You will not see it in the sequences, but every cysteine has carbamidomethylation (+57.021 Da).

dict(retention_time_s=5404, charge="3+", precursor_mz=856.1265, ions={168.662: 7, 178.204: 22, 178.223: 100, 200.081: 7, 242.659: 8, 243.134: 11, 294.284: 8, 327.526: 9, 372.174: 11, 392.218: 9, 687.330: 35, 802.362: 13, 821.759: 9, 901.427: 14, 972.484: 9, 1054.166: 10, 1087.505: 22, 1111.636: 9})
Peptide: LEELLTK(gg)QLLALDAVDPQGEEK, 90%
PTMs: a diglycine remnant of ubiquitin on K7
Precursor mass error: +1.5 ppm
Bond coverage: 6 of 21
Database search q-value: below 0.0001
Protein's organism: Homo sapiens
Residues whose order the peaks leave open: L1-E2, L4-L12, D13-A14, P17-K22
Identified fragments: 243.134 [b(2)] | 372.174 [b(3)] | 687.330 [y(6)] | 802.362 [y(7)] | 901.427 [y(8)] | 1087.505 [y(10)]

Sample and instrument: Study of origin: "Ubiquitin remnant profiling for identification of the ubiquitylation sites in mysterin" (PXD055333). Derived from Homo sapiens. Sample details: strain: HEK293T; material: cells; extract: K-ε-GG ubiquitin remnant peptide enrichment. enzyme=trypsin. Acquisition: HCD on Orbitrap Fusion Lumos.